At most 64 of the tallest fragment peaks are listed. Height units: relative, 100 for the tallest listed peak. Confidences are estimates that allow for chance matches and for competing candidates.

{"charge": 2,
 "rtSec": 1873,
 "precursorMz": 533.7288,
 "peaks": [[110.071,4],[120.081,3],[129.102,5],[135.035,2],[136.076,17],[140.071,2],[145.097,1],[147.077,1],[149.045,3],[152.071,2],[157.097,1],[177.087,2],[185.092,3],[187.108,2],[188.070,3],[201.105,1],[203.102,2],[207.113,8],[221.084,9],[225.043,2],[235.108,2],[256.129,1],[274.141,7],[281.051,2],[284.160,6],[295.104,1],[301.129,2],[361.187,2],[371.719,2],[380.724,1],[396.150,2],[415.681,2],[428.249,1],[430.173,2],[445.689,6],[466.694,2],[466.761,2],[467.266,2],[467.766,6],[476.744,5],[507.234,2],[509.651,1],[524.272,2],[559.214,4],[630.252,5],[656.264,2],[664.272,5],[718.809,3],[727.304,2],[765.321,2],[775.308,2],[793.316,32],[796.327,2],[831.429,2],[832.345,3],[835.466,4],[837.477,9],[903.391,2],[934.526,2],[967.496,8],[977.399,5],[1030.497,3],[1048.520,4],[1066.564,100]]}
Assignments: 110.071 = Imm-H, 136.076 = Imm-Y, 177.087 = y2, 207.113 = a2, 235.108 = b2, 256.129 = y3-H2O, 274.141 = y3, 396.150 = internal-HEE, 430.173 = internal-YHE, 445.689 = b7^2+, 559.214 = internal-YHEE, 664.272 = b5, 765.321 = a6, 775.308 = b6-H2O, 793.316 = b6, 832.345 = y7, 903.391 = y8, 977.399 = b8
Possible sequences: {"YAYHEEPSA": 0.99}
Chemical formula: C48H63N11O17
Monoisotopic mass: 1065.4403 Da
Bond coverage: 6 of 8
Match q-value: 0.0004
Organism: Homo sapiens
Observed mass: 1065.443 Da
Residues the ladder does not order: Y3-E5

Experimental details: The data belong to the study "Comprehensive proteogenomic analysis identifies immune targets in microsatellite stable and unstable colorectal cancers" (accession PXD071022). Sample organism: Homo sapiens. Recorded for this sample: material: primary tumor tissue (colon); clinical group: colorectal adenocarcinoma; extract: HLA class I peptides (W6/32 immunoprecipitation). The peptides were measured without protease digestion. The spectra were recorded on Orbitrap Ascend.